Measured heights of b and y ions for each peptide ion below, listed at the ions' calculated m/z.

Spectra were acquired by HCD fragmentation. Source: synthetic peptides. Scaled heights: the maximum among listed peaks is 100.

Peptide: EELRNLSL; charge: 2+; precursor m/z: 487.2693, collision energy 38
<peaks>
    132.102  100 "y1"
    219.134  31 "y2"
    259.092  6 "b2"
    528.278  10 "b4"
    602.362  13 "y5"
    642.321  32 "b5"
    715.446  26 "y6"
    755.405  8 "b6"
    842.437  6 "b7"
    844.489  5 "y7"
</peaks>

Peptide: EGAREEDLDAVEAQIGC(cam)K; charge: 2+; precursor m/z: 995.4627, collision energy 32
<peaks>
    307.143  39 "y2"
    364.165  100 "y3"
    477.249  56 "y4"
    543.739  14 "b10(2+)"
    593.273  32 "b11(2+)"
    657.794  21 "b12(2+)"
    676.345  50 "y6"
    693.313  14 "b13(2+)"
    787.322  50 "b7"
    805.387  34 "y7"
    930.941  42 "y17(2+)"
    975.493  19 "y9"
    1015.433  59 "b9"
    1086.470  20 "b10"
    1185.538  64 "b11"
    1203.604  19 "y11"
    1314.581  46 "b12"
    1318.631  68 "y12"
    1385.618  35 "b13"
    1513.677  46 "b14"
    1626.761  12 "b15"
</peaks>

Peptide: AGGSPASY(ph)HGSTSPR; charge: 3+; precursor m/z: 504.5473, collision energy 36
<peaks>
    129.066  28 "b2"
    175.119  6 "y1"
    186.087  21 "b3"
    272.172  16 "y2"
    273.119  7 "b4"
    359.204  10 "y3"
    371.186  21 "y7(2+)"
    460.251  10 "y4"
    492.700  13 "y8(2+)"
    536.216  54 "y9(2+)"
    547.283  15 "y5"
    571.735  67 "y10(2+)"
    604.305  60 "y6"
    620.261  100 "y11(2+)"
    663.777  6 "y12(2+)"
    692.288  3 "y13(2+)"
    720.799  7 "y14(2+)"
    741.364  35 "y7"
    984.393  8 "y8"
    1071.426  18 "y9"
    1142.463  13 "y10"
    1239.515  3 "y11"
</peaks>

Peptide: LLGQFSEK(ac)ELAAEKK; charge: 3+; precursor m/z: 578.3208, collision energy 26
<peaks>
    227.175  9 "b2"
    275.208  2 "y2"
    475.287  2 "y4"
    546.325  3 "y5"
    587.819  4 "y10(2+)"
    659.409  3 "y6"
    661.354  14 "y11(2+)"
    725.383  3 "y12(2+)"
    753.894  100 "y13(2+)"
    788.451  3 "y7"
    810.436  23 "y14(2+)"
    958.557  2 "y8"
    1087.599  1 "y9"
    1174.631  3 "y10"
    1321.700  2 "y11"
</peaks>

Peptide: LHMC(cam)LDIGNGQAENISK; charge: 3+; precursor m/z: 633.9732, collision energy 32
<peaks>
    147.113  15 "y1"
    234.145  34 "y2"
    251.150  38 "b2"
    347.229  6 "y3"
    382.191  23 "b3"
    385.670  12 "b6(2+)"
    461.272  14 "y4"
    542.221  24 "b4"
    556.255  6 "b10(2+)"
    590.314  27 "y5"
    655.305  17 "b5"
    661.352  80 "y6"
    770.332  100 "b6"
    789.410  5 "y7"
    846.432  28 "y8"
    883.416  22 "b7"
    940.438  13 "b8"
    960.474  6 "y9"
    1017.496  15 "y10"
</peaks>

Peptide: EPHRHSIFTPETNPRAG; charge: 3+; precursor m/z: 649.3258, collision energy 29
<peaks>
    227.103  6 "b2"
    308.164  2 "y6(2+)"
    372.680  11 "b6(2+)"
    400.230  12 "y4"
    421.212  57 "y8(2+)"
    429.222  11 "b7(2+)"
    471.736  8 "y9(2+)"
    502.757  14 "b8(2+)"
    514.273  6 "y5"
    545.270  2 "y10(2+)"
    553.281  15 "b9(2+)"
    615.321  24 "y6"
    657.322  6 "b5"
    744.354  16 "b6"
    791.908  2 "y14(2+)"
    822.400  4 "b14(2+)"
    841.416  100 "y8"
    857.438  3 "b7"
    860.437  7 "y15(2+)"
    942.464  19 "y9"
    1004.506  3 "b8"
    1089.532  20 "y10"
    1105.554  3 "b9"
</peaks>

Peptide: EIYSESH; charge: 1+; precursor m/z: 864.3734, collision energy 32
<peaks>
    156.077  94 "y1"
    243.109  100 "y2"
    243.134  27 "b2"
    372.151  20 "y3"
    406.197  16 "b3"
    459.183  54 "y4"
    493.229  9 "b4"
    622.247  50 "y5"
    709.304  6 "b6"
</peaks>

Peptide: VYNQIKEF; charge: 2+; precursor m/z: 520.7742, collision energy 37
<peaks>
    166.086  37 "y1"
    263.139  36 "b2"
    295.129  9 "y2"
    377.182  9 "b3"
    423.224  100 "y3"
    505.241  7 "b4"
    536.308  25 "y4"
    618.325  3 "b5"
    664.366  7 "y5"
    778.409  31 "y6"
    941.473  13 "y7"
</peaks>

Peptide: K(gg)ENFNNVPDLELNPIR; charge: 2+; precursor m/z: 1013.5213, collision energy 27
<peaks>
    175.119  2 "y1"
    372.188  6 "b2"
    385.256  10 "y3"
    486.231  5 "b3"
    499.299  6 "y4"
    612.383  5 "y5"
    633.299  5 "b4"
    741.425  5 "y6"
    747.342  4 "b5"
    854.509  9 "y7"
    861.385  5 "b6"
    960.453  29 "b7"
    969.536  3 "y8"
    1066.589  100 "y9"
    1165.658  12 "y10"
    1172.533  2 "b9"
    1279.700  10 "y11"
    1285.617  2 "b10"
    1393.743  11 "y12"
    1414.660  1 "b11"
    1527.744  1 "b12"
    1540.812  5 "y13"
    1641.787  2 "b13"
    1654.855  7 "y14"
    1783.897  1 "y15"
</peaks>

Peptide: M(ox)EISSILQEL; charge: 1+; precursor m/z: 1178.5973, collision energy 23
<peaks>
    277.085  5 "b2"
    389.203  7 "y3"
    390.169  16 "b3"
    477.201  15 "b4"
    502.287  10 "y4"
    564.233  13 "b5"
    615.371  9 "y5"
    677.317  55 "b6"
    702.403  12 "y6"
    789.435  21 "y7"
    790.401  59 "b7"
    902.519  8 "y8"
    918.460  58 "b8"
    1047.503  100 "b9"
</peaks>

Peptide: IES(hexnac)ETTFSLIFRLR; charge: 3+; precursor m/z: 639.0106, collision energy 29
<peaks>
    175.119  16 "y1"
    243.134  47 "b2"
    288.203  3 "y2"
    526.324  3 "y8(2+)"
    576.848  7 "y9(2+)"
    627.372  27 "y10(2+)"
    691.893  10 "y11(2+)"
    704.457  2 "y5"
    836.949  100 "y12(2+)"
    901.470  20 "y13(2+)"
</peaks>